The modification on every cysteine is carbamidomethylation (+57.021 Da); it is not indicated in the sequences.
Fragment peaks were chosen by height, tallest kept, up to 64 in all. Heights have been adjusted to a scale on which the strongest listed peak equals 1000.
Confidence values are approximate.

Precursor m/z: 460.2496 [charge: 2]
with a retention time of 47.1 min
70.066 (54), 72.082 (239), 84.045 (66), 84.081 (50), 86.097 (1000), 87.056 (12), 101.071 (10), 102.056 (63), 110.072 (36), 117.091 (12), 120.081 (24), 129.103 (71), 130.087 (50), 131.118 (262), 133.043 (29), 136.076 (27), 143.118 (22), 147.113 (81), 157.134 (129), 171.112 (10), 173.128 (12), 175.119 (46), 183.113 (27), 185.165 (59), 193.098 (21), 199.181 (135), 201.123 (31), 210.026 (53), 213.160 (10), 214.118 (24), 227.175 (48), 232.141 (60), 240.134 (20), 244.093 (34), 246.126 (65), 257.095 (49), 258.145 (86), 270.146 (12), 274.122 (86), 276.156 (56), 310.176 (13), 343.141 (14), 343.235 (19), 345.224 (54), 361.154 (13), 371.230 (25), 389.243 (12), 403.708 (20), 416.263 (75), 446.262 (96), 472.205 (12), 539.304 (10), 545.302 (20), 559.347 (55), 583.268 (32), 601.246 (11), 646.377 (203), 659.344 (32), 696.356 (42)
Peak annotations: [(147.11, "y1 +K"), (276.16, "y2 +E"), (389.24, "y3 +L"), (446.26, "y4 +G"), (559.35, "y5 +L"), (646.38, "y6 +S"), (403.71, "y7 2+ +C"), (274.12, "b2 +LC"), (361.15, "b3 +S"), (129.10, "y1-H2O"), (130.09, "y1-NH3"), (258.15, "y2-H2O"), (371.23, "y3-H2O"), (343.14, "b3-H2O"), (246.13, "a2"), (143.12, "LG-CO internal"), (171.11, "LG internal"), (173.13, "SL-CO internal"), (183.11, "SL-H2O internal"), (201.12, "SL internal"), (84.05, "immonium E-H2O"), (84.08, "immonium K-NH3"), (86.10, "immonium L/I"), (102.06, "immonium E"), (133.04, "immonium C(cam)")]
Leading candidate: LCSLGLEK
Confidence: confident
Mods: only the fixed ones
Chemical formula: C39H70N10O13S
Precursor mass error: +0.2 ppm
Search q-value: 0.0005
Precursor neutral mass: 918.485 Da
Stretches of unproven order: none

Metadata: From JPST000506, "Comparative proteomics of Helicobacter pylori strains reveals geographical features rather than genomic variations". Digestion of the proteins employed trypsin.